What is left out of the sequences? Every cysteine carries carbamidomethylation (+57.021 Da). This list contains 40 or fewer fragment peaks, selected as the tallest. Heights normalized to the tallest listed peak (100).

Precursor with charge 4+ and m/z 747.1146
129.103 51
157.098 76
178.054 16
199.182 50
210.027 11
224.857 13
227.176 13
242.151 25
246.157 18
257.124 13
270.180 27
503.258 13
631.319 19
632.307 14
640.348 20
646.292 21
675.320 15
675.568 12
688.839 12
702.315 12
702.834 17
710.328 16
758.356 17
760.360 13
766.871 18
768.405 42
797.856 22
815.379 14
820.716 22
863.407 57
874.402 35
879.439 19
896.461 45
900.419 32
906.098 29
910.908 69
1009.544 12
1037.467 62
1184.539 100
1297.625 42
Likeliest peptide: [Carbamyl]-LIQGAPTIRGDPECHLFYNEQQEAR (leaning, 75%)
Precursor neutral mass: 2984.429 Da
Peak assignments: 246.157 is y2, 503.258 is y4, 631.319 is y5, 760.360 is y6, 874.402 is y7, 1037.467 is y8, 1184.539 is y9, 1297.625 is y10, 797.856 is y12++, 910.908 is y14++, 820.716 is y20+++, 863.407 is y22+++, 906.098 is y23+++, 157.098 is b1, 270.180 is b2, 129.103 is a1, 242.151 is int. IQ, 257.124 is int. QQ, 640.348 is int. PTIRGD

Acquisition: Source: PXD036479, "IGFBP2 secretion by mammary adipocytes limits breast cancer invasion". Organism: Homo sapiens. Cleaved with trypsin. Mass spectrometer Q Exactive HF, fragmentation HCD.